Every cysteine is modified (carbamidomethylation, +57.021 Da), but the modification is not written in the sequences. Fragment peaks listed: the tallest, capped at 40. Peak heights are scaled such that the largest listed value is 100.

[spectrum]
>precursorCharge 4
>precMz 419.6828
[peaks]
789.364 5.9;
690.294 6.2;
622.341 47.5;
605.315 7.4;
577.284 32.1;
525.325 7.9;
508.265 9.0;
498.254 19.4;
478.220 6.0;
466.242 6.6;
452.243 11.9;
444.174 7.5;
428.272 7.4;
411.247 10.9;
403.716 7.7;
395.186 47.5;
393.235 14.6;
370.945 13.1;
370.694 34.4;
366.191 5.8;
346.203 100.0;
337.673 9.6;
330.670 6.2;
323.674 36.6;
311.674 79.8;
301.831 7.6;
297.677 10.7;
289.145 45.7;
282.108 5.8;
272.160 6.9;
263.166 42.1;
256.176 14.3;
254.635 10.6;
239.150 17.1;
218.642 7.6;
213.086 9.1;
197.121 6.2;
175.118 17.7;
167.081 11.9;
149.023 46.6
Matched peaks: 175.118: y1 | 428.272: y3 | 525.325: y4 | 263.166: y4²⁺ | 256.176: b2 | 393.235: b3 | 197.121: b3²⁺ | 508.265: b4 | 254.635: b4²⁺ | 444.174: b7²⁺ | 411.247: y3-NH3 | 297.677: y5-H3PO4²⁺ | 346.203: y6-H3PO4²⁺ | 403.716: y7-H3PO4²⁺ | 452.243: y8-H3PO4²⁺ | 239.150: b2-NH3 | 577.284: b5-H3PO4 | 289.145: b5-H3PO4²⁺ | 337.673: b6-H3PO4²⁺ | 213.086: internal-PD
Rank 1: VRHDS(ph)PDPS(ph)PPRR 99%
PTMs: phosphorylation on S5 and phosphorylation on S9; Chemical formula: C63H104N24O26P2; Calculated mass: 1674.7029 Da; Error: -0.5 ppm; Intensity explained: 49%; Cleavages seen: 7 of 12; From protein: BUD13 homolog (BUD13, Q9BRD0); Protein positions: 218-230

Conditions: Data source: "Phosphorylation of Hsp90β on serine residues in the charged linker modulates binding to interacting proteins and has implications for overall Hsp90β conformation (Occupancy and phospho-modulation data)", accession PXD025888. Biological source: Homo sapiens. Instrument | Orbitrap Fusion.